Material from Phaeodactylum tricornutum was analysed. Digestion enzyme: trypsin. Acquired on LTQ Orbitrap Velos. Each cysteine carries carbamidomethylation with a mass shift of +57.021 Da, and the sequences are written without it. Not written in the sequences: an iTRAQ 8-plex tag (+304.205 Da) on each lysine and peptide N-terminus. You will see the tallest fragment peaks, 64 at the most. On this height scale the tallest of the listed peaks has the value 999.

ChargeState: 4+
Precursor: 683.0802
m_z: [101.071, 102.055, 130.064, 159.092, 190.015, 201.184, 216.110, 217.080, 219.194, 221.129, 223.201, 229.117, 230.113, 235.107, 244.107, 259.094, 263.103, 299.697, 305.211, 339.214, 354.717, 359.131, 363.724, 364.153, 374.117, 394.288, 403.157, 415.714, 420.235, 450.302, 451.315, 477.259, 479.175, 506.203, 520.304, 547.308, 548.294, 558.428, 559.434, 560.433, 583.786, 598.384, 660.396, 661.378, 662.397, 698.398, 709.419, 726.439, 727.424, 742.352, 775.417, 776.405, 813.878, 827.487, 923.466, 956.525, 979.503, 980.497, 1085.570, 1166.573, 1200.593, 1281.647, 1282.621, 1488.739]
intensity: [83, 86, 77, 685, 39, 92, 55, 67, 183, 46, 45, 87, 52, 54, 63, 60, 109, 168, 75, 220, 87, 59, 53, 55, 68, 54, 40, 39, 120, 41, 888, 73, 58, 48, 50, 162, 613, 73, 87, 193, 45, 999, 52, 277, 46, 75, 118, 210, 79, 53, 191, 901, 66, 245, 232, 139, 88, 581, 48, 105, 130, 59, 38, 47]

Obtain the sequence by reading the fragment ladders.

Precursor (4+) at m/z 683.0802: neutral mass 2728.292 Da.

y series, read from the C-terminus, beginning at water plus a proton (19.018):
y1 451.315: +432.297 = K(+304.21)
y2 598.384: +147.069 = F
y3 726.439: +128.055 = Q
y4 827.487: +101.048 = T
y5 956.525: +129.038 = E
y6 1085.570: +129.045 = E
y7 1200.593: +115.023 = D
Delta mass, final y ion to intact peptide (MH+): 1528.71 = an open gap

With a proton (1.007) as the starting point, the b ladder from the N-terminus reads:
b1 420.235: +419.228 = perhaps D, after taking off the terminal +304.21
b2 477.259: +57.024 = G
b3 548.294: +71.035 = A
b4 661.378: +113.084 = L/I
b5 776.405: +115.027 = D
b6 923.466: +147.061 = F
b7 980.497: +57.031 = G
b8 1166.573: +186.076 = W

From b 1166.573, y 1200.593 and the neutral mass: 363.14 = an open gap

Result: [gap 419.228]GALDFGW[gap 363.14]DEETQFK, incomplete where a mass is shown. Mass does not tell L from I, so L stands for either.

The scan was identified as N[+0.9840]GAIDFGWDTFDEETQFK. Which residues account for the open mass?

419.228: [+304.2054]-N[+0.9840], 419.232 by calculation
363.14: DTF, 363.143 by calculation
The whole peptide comes to 2728.312 Da, against 2728.292 measured.

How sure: 99%
Matched peaks: y1 +K at 451.315; y2 +F at 598.384; y2^2+ at 299.697; y3 +Q at 726.439; y3^2+ at 363.724; y4 +T at 827.487; y5 +E at 956.525; y6 +E at 1085.570; y7 +D at 1200.593; b1 +N[+0.9840] at 420.235; b2 +G at 477.259; b3 +A at 548.294; b4 +I at 661.378; b5 +D at 776.405; b6 +F at 923.466; b7 +G at 980.497; b8 +W at 1166.573; y3-17 at 709.419; a3 at 520.304; internal GW-28 at 216.110; internal DT at 217.080; internal ID at 229.117; internal TQ at 230.113; internal DF-28 at 235.107; internal GW at 244.107; internal DF at 263.103; internal GWD at 359.131; internal DEE at 374.117; internal WDT at 403.157; internal DTFD at 479.175; internal DFGW at 506.203; imm(Q) at 101.071; imm(E) at 102.055; imm(W) at 159.092; whole tag at 305.211